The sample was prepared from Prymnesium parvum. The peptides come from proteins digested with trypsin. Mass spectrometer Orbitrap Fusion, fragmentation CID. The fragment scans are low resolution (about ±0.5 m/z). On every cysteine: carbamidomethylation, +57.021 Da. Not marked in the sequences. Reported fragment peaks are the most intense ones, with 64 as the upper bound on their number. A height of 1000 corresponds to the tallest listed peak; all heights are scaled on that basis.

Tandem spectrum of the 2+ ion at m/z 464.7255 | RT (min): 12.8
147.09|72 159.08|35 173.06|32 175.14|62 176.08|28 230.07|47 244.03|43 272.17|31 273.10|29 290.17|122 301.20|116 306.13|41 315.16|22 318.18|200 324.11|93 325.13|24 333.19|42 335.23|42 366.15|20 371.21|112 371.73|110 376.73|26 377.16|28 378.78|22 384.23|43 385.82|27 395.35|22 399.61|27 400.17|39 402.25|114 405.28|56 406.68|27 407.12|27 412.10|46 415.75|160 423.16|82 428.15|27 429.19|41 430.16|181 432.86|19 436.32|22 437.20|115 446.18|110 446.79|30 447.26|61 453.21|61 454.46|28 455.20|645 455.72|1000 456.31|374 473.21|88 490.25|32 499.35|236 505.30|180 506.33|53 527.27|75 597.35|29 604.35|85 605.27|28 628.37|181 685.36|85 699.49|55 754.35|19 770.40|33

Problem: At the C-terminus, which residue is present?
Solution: It is arginine (R).

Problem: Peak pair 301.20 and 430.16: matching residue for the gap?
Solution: Subtraction gives 128.96, which matches the residue mass of glutamate (E) (129.04).

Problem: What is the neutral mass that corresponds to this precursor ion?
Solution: Taking the proton mass 1.00728 off the m/z and then multiplying by 2 gives 927.436 Da.

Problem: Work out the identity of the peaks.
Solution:
175.14 → y1
402.25 → y3
499.35 → y4
628.37 → y5
685.36 → y6
173.06 → b2
244.03 → b3
301.20 → b4
430.16 → b5
527.27 → b6
754.35 → b8
384.23 → y3-H2O
412.10 → b5-H2O
455.72 → p-H2O++

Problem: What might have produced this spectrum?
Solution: DGAGEPVQR 99%

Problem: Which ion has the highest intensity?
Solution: m/z 455.72: p-H2O++, the whole peptide after loss of water.

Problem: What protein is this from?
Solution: CCHC-type domain-containing protein (AB1Y20_022368, A0AB34JG45), residues 339 to 347.

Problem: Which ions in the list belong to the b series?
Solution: b2, b3, b4, b5, b6 and b8.

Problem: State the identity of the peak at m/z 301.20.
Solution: mz=301.20; ion=b4; description=the first 4 residues (DGAG), charge 1+